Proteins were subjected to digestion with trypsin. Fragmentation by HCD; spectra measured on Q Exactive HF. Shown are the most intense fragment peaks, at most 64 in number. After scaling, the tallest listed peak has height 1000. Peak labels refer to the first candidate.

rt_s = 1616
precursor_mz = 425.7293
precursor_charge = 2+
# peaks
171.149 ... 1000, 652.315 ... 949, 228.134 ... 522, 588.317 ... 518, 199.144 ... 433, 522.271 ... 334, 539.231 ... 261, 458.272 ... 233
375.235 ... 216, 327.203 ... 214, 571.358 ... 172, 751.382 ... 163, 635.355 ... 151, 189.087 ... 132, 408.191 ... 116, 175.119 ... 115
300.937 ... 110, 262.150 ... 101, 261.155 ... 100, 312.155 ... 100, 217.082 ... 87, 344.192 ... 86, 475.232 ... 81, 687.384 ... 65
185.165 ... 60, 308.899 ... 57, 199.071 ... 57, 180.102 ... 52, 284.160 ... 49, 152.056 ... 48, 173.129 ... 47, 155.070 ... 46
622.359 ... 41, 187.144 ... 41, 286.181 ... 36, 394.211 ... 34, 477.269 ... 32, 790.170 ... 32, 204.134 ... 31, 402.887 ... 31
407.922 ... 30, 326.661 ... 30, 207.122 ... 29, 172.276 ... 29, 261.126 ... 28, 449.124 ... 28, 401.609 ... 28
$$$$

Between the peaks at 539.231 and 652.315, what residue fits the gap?
Delta = 113.084; match: leucine or isoleucine (L/I) (residue mass 113.084).

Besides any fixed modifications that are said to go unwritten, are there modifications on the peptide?
Yes, as follows: oxidation on M5.

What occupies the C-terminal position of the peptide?
Lysine (K)

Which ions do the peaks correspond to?
204.134 y2
261.155 y3
408.191 y4
539.231 y5
652.315 y6
326.661 y6²⁺
751.382 y7
199.144 b2
344.192 y4-CH4SO
475.232 y5-CH4SO
588.317 y6-CH4SO
687.384 y7-CH4SO
171.149 a2

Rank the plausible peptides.
VVLMM(+15.99)GGK (prob. 95%)